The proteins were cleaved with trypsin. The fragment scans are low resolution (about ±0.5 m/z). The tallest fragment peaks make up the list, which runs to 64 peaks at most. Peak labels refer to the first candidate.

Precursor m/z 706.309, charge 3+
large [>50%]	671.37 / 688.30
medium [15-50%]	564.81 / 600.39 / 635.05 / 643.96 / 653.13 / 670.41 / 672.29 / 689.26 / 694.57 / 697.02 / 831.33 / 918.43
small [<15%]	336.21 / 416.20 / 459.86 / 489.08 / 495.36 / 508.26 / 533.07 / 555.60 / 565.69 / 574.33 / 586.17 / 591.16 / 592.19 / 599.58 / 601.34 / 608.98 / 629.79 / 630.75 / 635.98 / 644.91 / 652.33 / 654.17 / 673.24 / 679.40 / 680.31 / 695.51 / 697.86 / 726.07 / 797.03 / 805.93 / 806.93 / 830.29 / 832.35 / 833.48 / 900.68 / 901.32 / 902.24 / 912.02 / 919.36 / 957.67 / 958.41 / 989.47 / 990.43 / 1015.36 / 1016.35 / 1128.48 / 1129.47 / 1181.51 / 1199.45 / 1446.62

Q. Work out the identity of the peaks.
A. y6 (671.37) | b11^2 (600.39) | y6 13C (672.29) | b10^2 (564.81) | b12^2 (643.96) | y8 (918.43) | y7 (831.33) | y6^2 (336.21) | b10 (1128.48) | y7 13C (832.35) | b11-18^2 (591.16) | b17^2 (957.67) | y9 (989.47) | y15^2 (805.93) | b11 (1199.45) | y5 (574.33) | y8 13C (919.36) | b9 (1015.36) | b10 13C (1129.47) | y9^2 (495.36) | y14^2 (726.07) | b7 (901.32) | y12^2 (608.98) | y9 13C (990.43) | b13 (1446.62) | b6 (830.29) | b9 13C (1016.35) | y8^2 (459.86) | b9^2 (508.26) | b7 13C (902.24) | b8 (958.41) | b11-18 (1181.51)

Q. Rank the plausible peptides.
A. EVDYC[+57.0215]YAGGLASC[+57.0215]PPC[+57.0215]LGK - firm, 99%